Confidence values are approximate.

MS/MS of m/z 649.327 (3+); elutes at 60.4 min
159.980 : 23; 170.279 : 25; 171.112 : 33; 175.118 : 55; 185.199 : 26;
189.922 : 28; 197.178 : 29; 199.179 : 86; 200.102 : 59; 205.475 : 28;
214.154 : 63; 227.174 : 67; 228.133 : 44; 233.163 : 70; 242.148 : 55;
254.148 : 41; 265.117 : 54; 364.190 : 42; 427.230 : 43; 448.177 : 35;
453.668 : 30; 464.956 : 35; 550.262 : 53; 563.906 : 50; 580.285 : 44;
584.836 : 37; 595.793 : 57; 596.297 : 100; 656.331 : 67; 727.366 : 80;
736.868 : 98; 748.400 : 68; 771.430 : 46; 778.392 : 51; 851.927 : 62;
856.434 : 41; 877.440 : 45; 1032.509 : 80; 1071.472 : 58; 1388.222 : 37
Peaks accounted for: y1 +R (175.118), y4 +DIM(+15.99) (550.262), y6 +VV (748.400), y7 +E (877.440), b1 +(+57.02)-L (171.112), b3 +QQ (427.230), b5 +TQ (656.331), b6 +A (727.366)
Proposed sequence: (+57.02)-LQQTQAQVDEVVDIM(+15.99)R, probability 75%

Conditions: The analysed material came from Homo sapiens. Cleaved with trypsin. Acquisition: HCD on Orbitrap Fusion Lumos.